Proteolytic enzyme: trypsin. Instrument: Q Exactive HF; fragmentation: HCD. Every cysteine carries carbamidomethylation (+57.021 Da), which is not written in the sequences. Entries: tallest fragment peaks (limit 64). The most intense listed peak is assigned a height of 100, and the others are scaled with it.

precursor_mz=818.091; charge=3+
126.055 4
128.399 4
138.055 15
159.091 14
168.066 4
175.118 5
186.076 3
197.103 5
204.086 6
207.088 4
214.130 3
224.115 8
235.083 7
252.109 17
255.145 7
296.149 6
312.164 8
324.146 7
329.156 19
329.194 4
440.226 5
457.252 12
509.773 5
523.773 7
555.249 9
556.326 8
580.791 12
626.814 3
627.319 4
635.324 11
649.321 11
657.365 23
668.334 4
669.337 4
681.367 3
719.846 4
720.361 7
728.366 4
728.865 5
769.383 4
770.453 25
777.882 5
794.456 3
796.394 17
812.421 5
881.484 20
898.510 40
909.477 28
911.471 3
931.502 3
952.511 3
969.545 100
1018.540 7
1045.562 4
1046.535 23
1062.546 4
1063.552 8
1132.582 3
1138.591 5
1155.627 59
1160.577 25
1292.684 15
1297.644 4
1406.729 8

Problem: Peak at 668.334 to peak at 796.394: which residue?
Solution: Between the peaks lies a gap of 128.060, matching glutamine (Q), for which the residue mass is 128.059.

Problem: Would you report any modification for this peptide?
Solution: No, nothing to report.

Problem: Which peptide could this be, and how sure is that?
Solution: DGRPEIQLHNHWAQLTVGAGPR
Certainty: near certain
Alternatives: nothing close

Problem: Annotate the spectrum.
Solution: 175.12 [y1] | 329.19 [y3] | 457.25 [y5] | 556.33 [y6] | 657.37 [y7] | 770.45 [y8] | 898.51 [y9] | 969.55 [y10] | 1155.63 [y11] | 1292.68 [y12] | 1406.73 [y13] | 329.16 [b3] | 555.25 [b5] | 668.33 [b6] | 796.39 [b7] | 909.48 [b8] | 1046.54 [b9] | 523.77 [b9^2+] | 1160.58 [b10] | 580.79 [b10^2+] | 1297.64 [b11] | 649.32 [b11^2+] | 777.88 [b13^2+] | 1062.55 [b19^2+] | 255.15 [y2-NH3] | 312.16 [y3-NH3] | 440.23 [y5-NH3] | 881.48 [y9-NH3] | 952.51 [y10-NH3] | 1138.59 [y11-NH3] | 1018.54 [a9] | 1132.58 [a10] | 812.42 [prec-NH3^3+] | 214.13 [internal-GR] | 224.12 [internal-HN-CO] | 252.11 [internal-HN] | 296.15 [internal-HW-CO] | 324.15 [internal-HW] | 159.09 [imm. W]

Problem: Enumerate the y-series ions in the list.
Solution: y1, y3, y5, y6, y7, y8, y9, y10, y11, y12 and y13.

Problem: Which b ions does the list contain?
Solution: b3, b5, b6, b7, b8, b9, b10, b11, b13 and b19.

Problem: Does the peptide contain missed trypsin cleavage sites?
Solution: Missed sites: 0.

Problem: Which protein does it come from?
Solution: Sex hormone-binding globulin (SHBG, P04278), residues 102 to 123.